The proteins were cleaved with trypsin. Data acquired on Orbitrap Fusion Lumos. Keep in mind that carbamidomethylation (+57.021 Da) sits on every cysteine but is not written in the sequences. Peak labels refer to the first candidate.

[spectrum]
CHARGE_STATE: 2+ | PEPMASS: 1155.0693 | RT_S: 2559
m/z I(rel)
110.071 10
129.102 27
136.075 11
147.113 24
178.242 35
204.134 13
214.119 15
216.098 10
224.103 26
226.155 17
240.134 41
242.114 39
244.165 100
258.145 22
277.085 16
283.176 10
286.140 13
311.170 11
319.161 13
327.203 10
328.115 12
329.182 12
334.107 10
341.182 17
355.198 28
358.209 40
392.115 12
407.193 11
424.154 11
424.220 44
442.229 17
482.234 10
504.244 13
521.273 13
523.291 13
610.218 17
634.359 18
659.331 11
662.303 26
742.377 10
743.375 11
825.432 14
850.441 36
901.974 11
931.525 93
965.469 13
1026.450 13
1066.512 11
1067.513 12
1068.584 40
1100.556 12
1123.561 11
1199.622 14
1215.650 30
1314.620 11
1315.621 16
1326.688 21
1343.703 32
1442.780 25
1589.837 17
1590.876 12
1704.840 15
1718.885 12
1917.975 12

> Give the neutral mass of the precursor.
Multiplying (m/z − 1.00728) by 2 gives a neutral mass of 2308.124 Da.

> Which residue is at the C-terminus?
Lysine, written K.

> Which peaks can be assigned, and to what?
110.071 → Imm-H
129.102 → y1-H2O
136.075 → Imm-Y
147.113 → y1
226.155 → y2-H2O
240.134 → b3-H2O
244.165 → y2
258.145 → b3
277.085 → internal-M[Oxidation]E
286.140 → internal-VAD
311.170 → b4-H2O
329.182 → b4
334.107 → internal-ADM[Oxidation]
341.182 → y3-NH3
358.209 → y3
392.115 → internal-DM[Oxidation]E
424.154 → internal-M[Oxidation]EF
504.244 → y4-NH3
521.273 → y4
634.359 → y5
931.525 → y8
1067.513 → y18-NH3²⁺
1068.584 → y9
1215.650 → y10
1314.620 → b12-CH4SO
1315.621 → b12-CH4SO iso1
1326.688 → y11-NH3
1343.703 → y11
1442.780 → y12
1589.837 → y13
1718.885 → y14

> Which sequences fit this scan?
GTVADM[Oxidation]EFVQFHPTVLYNPK 99%